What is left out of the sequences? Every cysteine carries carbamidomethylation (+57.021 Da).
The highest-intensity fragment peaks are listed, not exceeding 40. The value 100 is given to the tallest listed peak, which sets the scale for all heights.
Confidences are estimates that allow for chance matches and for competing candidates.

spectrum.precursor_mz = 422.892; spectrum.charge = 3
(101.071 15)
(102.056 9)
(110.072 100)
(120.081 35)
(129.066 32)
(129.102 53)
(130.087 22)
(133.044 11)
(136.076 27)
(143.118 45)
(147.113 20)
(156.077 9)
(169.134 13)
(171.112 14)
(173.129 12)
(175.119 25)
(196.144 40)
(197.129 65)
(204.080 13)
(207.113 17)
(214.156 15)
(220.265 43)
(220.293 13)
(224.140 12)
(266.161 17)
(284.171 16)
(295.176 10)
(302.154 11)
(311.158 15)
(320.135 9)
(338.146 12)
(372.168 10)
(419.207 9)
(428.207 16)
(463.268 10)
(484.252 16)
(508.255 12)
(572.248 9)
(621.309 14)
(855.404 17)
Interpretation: QIAVSFHAEHK [99%]
Chemical formula: C57H87N17O16
Intensity explained: 61%
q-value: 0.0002
Fragment matches: 147.113 -> y1, 284.171 -> y2, 207.113 -> y3 2+, 484.252 -> y4, 621.309 -> y5, 311.158 -> y5 2+, 855.404 -> y7, 428.207 -> y7 2+, 129.102 -> y1-H2O, 130.087 -> y1-NH3, 266.161 -> y2-H2O, 302.154 -> y5-H2O 2+, 419.207 -> y7-H2O 2+, 224.140 -> b2-H2O, 295.176 -> b3-H2O, 101.071 -> a1, 214.156 -> a2, 143.118 -> int(AV-CO), 171.112 -> int(AV), 320.135 -> int(HAE-H2O), 338.146 -> int(HAE), 372.168 -> int(SFH), 102.056 -> imm E, 110.072 -> imm H, 120.081 -> imm F

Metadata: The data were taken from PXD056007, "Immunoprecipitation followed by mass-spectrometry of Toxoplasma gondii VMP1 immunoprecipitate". Sample origin: Toxoplasma gondii RH. Proteins were subjected to digestion with trypsin. Data were collected with HCD fragmentation on Q Exactive HF.